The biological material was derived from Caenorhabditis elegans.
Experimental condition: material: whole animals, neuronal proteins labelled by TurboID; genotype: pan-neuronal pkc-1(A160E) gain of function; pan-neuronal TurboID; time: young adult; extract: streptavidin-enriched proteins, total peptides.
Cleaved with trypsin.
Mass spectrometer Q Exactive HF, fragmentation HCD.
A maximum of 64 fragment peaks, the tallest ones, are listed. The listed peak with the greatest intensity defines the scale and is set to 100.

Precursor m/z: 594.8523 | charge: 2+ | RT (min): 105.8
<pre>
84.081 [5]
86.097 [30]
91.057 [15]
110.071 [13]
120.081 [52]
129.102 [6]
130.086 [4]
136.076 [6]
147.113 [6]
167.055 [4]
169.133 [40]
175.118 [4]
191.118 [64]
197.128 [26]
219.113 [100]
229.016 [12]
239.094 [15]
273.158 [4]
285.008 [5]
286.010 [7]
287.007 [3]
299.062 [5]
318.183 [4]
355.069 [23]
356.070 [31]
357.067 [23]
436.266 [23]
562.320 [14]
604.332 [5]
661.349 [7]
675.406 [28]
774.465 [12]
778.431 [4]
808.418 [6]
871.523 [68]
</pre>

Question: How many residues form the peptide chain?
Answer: It has 12 residues.

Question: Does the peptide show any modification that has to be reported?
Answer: No, there is none to report.

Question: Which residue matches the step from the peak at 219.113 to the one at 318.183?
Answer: The two peaks differ by 99.070; this matches valine (V), residue mass 99.068.

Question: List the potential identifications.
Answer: {"AFVPVLSGSALK": "firm, 99%"}

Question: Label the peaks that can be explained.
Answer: 84.081 -> imm K-NH3 | 86.097 -> imm L/I | 120.081 -> imm F | 129.102 -> y1-H2O | 130.086 -> y1-NH3 | 147.113 -> y1 | 169.133 -> int. VP-CO | 191.118 -> a2 | 197.128 -> int. VP | 219.113 -> b2 | 318.183 -> b3 | 436.266 -> y9 2+ | 562.320 -> y6 | 675.406 -> y7 | 774.465 -> y8 | 871.523 -> y9

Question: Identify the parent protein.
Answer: Elongation factor G, mitochondrial (gfm-1, Q9XV52), residues 289 to 300.

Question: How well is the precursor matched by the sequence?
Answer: The theoretical m/z is 594.8530, which gives an error of -1.1 ppm.

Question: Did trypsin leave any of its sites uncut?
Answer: None were missed.

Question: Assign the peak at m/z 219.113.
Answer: The identity of the m/z 219.113 peak is b2: the first 2 residues (AF), charge 1+.